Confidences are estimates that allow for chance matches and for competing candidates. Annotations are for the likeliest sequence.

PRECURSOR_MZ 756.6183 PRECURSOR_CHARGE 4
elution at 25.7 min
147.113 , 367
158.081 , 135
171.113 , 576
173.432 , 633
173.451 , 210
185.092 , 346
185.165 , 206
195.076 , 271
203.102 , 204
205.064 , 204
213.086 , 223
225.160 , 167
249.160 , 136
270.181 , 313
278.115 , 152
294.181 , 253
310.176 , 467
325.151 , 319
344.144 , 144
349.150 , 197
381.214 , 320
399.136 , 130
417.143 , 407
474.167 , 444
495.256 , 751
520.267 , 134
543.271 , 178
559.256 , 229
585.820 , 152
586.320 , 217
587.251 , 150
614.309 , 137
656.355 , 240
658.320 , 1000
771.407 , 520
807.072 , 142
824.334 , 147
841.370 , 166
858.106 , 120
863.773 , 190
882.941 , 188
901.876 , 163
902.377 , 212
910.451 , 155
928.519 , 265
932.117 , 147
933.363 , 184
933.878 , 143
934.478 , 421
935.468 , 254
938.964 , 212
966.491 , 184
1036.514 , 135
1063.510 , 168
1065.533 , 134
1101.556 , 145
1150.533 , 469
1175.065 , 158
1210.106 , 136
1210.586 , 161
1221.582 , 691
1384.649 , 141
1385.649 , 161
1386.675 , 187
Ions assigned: {"147.11": "y(1)", "310.18": "y(2)", "381.21": "y(3)", "495.26": "y(4)", "658.32": "y(5)", "771.41": "y(6)", "934.48": "y(7)", "1063.51": "y(8)", "1150.53": "y(9)", "1221.58": "y(10)", "1384.65": "y(11)", "938.96": "y(15)(2+)", "1210.11": "y(20)(2+)", "807.07": "y(20)(3+)", "863.77": "y(22)(3+)", "1101.56": "y(18)-NH3(2+)", "213.09": "b(2)-H2O", "417.14": "b(4)-H2O", "474.17": "b(5)-H2O", "587.25": "b(6)-H2O", "1175.07": "b(21)-NH3(2+)", "203.10": "a(2)", "171.11": "internal GI", "205.06": "internal GM(+15.99)", "278.12": "internal YN", "349.15": "internal YNA", "543.27": "internal KNHY", "1385.65": "y(11)+i"}
Peptide call: ETGM(+15.99)GIAEDKVIKNHYASEYIYNAYK
Chance of being right: 99%
Theoretical neutral mass: 3022.4382 Da
Precursor mass error: +1.9 ppm
Explained intensity: 56%
Bond coverage: 14 of 25
Protein match: Aldehyde-alcohol dehydrogenase (adhE1, Q184F6)
Observed mass: 3022.444 Da
Order not fixed by the main ion series: E1-M4, G5-I6, A7-V11, I12-H15

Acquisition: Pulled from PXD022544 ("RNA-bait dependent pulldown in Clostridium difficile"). Sample source (organism): Clostridioides difficile 630. Sample details: strain: 630; material: cell lysate; extract: RNA-bait pull-down eluate (streptavidin beads). The proteins were cleaved with trypsin. The instrument was Orbitrap Fusion, and the fragmentation method was HCD.